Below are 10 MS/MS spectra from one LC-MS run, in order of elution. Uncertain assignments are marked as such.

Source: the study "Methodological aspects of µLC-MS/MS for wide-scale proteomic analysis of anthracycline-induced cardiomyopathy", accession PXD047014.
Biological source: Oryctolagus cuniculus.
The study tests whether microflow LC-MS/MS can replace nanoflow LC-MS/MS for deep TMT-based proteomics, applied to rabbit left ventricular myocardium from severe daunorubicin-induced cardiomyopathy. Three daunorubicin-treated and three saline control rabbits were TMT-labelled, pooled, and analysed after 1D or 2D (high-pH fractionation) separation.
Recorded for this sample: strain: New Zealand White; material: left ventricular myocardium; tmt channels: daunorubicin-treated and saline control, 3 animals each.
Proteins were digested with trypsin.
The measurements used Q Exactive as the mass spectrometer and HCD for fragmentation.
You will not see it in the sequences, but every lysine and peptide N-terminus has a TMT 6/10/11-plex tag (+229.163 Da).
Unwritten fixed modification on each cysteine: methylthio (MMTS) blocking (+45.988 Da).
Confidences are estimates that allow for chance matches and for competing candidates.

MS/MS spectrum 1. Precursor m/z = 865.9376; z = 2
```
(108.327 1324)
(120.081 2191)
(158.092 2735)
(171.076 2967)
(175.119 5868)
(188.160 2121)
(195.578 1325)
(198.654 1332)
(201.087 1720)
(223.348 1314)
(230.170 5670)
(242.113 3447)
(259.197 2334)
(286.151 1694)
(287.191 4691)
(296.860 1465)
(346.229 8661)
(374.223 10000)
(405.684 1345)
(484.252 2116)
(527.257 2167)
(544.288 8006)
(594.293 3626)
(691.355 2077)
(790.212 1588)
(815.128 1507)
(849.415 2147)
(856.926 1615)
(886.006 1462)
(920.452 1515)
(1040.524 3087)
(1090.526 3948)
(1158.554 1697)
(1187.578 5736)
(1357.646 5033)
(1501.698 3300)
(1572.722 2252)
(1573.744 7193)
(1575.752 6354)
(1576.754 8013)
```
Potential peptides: {"GSP(+15.99)GPP(+15.99)GATGFP(+15.99)GAAGR": "favoured"}
Matched peaks:
374.223	b2
346.229	a2
544.288	b4
175.119	y1
1187.578	b11
230.170	cleaved tag
1357.646	b13
287.191	b1
1090.526	y12
594.293	y13++
242.113	internal P(+15.99)GA
1040.524	b10
171.076	internal P(+15.99)G
158.092	y1-NH3
259.197	a1
120.081	imm. F
527.257	y6-NH3
849.415	y9
691.355	y7
201.087	internal SP(+15.99)
286.151	y3-NH3
856.926	precursor-H2O++
920.452	y10

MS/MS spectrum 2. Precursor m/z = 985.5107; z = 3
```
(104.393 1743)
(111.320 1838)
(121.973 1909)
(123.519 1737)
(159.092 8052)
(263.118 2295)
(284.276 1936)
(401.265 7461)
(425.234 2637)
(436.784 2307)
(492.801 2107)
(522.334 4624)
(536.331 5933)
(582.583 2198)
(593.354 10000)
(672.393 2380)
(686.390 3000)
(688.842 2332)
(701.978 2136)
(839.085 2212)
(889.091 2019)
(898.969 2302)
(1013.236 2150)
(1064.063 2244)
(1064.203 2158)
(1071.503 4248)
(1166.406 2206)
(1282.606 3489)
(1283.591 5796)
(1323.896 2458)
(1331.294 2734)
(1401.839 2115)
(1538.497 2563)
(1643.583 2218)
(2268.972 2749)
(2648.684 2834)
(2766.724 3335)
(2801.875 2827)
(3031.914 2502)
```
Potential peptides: {"KVDAAQNWLADPN(+0.98)GGPEGEEQIR picked at isotope +1": "probable"}
Backbone bonds with an ion: 7 of 22
Protein: Vinculin (VCL, A0A5F9D1N8)
Stretches of unproven order: K1-D3, A5-Q6, L9-D11, P12-N13, G14-R23
Matched peaks:
593.354	b7++
159.092	imm. W
401.265	b3++
536.331	b6++
1283.591	y12
1071.503	y10
686.390	b8++
436.784	b4++

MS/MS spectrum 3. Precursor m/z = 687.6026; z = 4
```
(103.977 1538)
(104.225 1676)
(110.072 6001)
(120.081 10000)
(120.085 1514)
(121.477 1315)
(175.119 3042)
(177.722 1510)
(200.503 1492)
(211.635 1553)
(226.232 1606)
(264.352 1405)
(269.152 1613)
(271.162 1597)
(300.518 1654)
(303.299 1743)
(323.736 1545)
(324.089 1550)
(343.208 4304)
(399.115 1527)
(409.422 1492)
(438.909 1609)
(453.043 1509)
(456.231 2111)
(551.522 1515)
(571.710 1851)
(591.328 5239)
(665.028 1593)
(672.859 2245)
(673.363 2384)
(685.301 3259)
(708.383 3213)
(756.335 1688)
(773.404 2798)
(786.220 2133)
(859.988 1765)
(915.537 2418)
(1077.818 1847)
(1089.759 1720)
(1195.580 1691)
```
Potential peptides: {"ALGISPFHEYAEVVFTANDSGHR picked at isotope +1": "probable"}
Backbone bonds with an ion: 7 of 22
Protein: Transthyretin (TTR, P07489)
Stretches of unproven order: A1-E9, E12-T16, N18-D19, S20-H22
Matched peaks:
120.081	imm. F
110.072	imm. H
591.328	b9++
685.301	y6
708.383	b11++
175.119	y1
673.363	b10++ M+1
672.859	b10++
456.231	y4
756.335	y7

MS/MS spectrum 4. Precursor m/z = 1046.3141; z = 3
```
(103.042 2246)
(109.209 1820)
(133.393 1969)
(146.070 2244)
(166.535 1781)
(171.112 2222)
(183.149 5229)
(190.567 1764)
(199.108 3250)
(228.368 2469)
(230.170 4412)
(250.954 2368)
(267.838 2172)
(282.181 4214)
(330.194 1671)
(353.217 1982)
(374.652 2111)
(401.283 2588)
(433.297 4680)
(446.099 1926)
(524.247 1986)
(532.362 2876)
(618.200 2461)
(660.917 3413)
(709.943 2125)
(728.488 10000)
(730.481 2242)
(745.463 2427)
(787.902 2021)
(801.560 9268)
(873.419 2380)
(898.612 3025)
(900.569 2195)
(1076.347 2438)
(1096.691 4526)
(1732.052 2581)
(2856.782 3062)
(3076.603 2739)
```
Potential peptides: {"TIKPPPVEPAPTPIAAPVTAPVVGK picked at isotope +2": "probable"}
Backbone bonds with an ion: 8 of 24
Protein: Titin (O97770)
Stretches of unproven order: T1-K3, P5-E8, P9-A16, P17-V18, T19-A20, P21-V22, G24-K25
Matched peaks:
728.488	y5
801.560	b3
433.297	y2
1096.691	y9
230.170	cleaved tag
282.181	internal PIA
660.917	b8++
898.612	b4
532.362	y3
401.283	b3++
900.569	y7
353.217	internal PIAA

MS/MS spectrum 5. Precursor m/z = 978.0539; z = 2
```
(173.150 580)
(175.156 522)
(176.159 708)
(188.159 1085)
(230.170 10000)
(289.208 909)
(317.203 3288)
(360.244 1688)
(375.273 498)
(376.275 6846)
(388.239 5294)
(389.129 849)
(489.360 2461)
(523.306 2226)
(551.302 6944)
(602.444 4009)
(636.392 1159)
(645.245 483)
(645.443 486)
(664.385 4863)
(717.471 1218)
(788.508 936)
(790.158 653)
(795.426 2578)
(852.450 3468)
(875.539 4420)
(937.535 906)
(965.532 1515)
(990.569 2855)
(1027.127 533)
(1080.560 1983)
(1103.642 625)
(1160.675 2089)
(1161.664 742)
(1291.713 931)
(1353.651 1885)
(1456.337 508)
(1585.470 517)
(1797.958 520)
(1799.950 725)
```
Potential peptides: {"SAYLMGLN(+0.98)SADLLK": "secure"}
Precursor error: +4.2 ppm
Backbone bonds with an ion: 13 of 13
Stretches of unproven order: none
Matched peaks:
230.170	cleaved tag
551.302	b3
376.275	y1
388.239	b2
664.385	b4
875.539	y6
602.444	y3
852.450	b6
317.203	b1
990.569	y7
795.426	b5
489.360	y2
523.306	a3
1160.675	y9
1080.560	b8
1353.651	b11
360.244	a2
965.532	b7
717.471	y4
636.392	a4
788.508	y5
1291.713	y10
289.208	a1
937.535	a7
389.129	internal N(+0.98)SAD
1103.642	y8

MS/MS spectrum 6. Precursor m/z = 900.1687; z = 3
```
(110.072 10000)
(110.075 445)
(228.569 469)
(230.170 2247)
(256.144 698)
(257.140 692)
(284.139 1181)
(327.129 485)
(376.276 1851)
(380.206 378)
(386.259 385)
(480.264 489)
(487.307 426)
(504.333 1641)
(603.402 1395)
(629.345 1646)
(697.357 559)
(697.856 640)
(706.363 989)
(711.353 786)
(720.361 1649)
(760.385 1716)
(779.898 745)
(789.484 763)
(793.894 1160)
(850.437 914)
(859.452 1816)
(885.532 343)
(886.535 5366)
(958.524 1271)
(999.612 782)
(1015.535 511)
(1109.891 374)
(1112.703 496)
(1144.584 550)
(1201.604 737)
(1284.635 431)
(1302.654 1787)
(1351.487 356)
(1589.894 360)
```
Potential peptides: {"GVQDMVVGEGTHFLIPWVQK": "secure"}
Precursor error: +4.6 ppm
Backbone bonds with an ion: 17 of 19
Protein: Prohibitin (PHB1, A0A5F9DRF0)
Stretches of unproven order: G1-V2, Q3-D4
Matched peaks:
110.072	imm. H
886.535	y5
230.170	cleaved tag
376.276	y1
859.452	b6
1302.654	b11
760.385	b5
720.361	b12++
629.345	b4
504.333	y2
603.402	y3
958.524	b7
284.139	internal PW
793.894	b13++
850.437	b14++
711.353	b12-H2O++
999.612	y6
789.484	y4
1201.604	b10
256.144	internal PW-CO
1144.584	b9
1015.535	b8
1112.703	y7
1284.635	b11-H2O
487.307	y2-NH3
386.259	b2

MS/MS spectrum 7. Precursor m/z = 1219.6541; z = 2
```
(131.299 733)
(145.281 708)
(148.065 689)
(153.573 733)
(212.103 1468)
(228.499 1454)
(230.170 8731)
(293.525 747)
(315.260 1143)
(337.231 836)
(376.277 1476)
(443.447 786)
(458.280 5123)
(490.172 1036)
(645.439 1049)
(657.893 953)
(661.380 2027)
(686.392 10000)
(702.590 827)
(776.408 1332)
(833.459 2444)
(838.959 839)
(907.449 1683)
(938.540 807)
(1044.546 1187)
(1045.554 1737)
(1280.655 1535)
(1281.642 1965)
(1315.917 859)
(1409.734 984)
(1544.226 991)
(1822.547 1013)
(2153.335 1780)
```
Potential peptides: {"LDLDFPNLPYLMDGNNK picked at isotope +1": "secure"}
Backbone bonds with an ion: 9 of 16
Protein: Glutathione S-transferase (GSTM3, G1SXQ0)
Stretches of unproven order: L1-D2, L3-D4, P6-N7, P9-L11, G14-N16
Matched peaks:
686.392	b4
230.170	cleaved tag
458.280	b2
833.459	b5
661.380	y4
1045.554	b7 M+1
907.449	y6
1280.655	y9
376.277	y1
212.103	internal PN
776.408	y5
1044.546	b7
315.260	a1

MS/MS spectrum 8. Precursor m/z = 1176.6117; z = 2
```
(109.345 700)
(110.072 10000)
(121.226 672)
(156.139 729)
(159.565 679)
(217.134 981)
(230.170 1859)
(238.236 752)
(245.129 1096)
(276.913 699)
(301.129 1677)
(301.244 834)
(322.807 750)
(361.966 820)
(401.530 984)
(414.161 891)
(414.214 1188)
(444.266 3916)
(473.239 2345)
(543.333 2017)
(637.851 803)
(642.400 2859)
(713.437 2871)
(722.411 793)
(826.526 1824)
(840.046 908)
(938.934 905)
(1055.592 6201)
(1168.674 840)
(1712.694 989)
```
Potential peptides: {"VDVVAINDPFIDLHYMVY": "probable"}
Precursor error: +0.6 ppm
Backbone bonds with an ion: 6 of 17
Stretches of unproven order: V1-D2, N7-D8, P9-Y18
Matched peaks:
110.072	imm. H
1055.592	b8
444.266	b2
713.437	b5
642.400	b4
473.239	internal DPFI
543.333	b3
230.170	cleaved tag
826.526	b6
301.129	internal HY
414.214	internal LHY
245.129	internal PF
217.134	internal PF-CO
301.244	a1

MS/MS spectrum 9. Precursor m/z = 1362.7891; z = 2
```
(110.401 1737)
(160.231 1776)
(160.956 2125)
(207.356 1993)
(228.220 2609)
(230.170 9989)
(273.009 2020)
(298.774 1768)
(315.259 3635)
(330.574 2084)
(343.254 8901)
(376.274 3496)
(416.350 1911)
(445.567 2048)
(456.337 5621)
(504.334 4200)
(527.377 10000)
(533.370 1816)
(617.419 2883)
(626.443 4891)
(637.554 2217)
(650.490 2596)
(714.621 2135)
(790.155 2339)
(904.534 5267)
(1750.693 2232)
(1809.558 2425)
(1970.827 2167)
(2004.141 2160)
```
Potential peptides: {"IIAVYDLGGGTFDISILEIQK picked at isotope +1": "probable"}
Backbone bonds with an ion: 8 of 20
Protein: Stress-70 protein, mitochondrial (HSPA9, G1SRF7)
Stretches of unproven order: Y5-D6, L7-E18
Matched peaks:
527.377	b3
230.170	cleaved tag
343.254	b1
456.337	b2
904.534	b6
626.443	b4
504.334	y2
315.259	a1
376.274	y1
617.419	y3

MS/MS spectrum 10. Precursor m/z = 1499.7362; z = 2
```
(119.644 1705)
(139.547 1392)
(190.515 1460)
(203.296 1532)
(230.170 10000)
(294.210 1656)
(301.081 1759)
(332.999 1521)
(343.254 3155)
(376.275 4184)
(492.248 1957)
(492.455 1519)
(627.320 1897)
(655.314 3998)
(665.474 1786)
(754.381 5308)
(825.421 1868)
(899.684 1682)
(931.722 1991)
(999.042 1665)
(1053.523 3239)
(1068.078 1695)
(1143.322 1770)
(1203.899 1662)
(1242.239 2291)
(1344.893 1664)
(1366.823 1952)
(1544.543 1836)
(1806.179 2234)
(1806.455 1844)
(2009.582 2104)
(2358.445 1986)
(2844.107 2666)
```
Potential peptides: {"LCYVALDFEQEMATAASSSSLEK picked at isotope +1": "favoured", "LCYVALDFEQ(+0.98)EMATAASSSSLEK": "outside chance"}
The extra dalton could be deamidation or an isotope peak.
Matched peaks, assuming the first:
230.170	cleaved tag
754.381	b4
376.275	y1
655.314	b3
1053.523	b7
343.254	b1
492.248	b2
627.320	a3
825.421	b5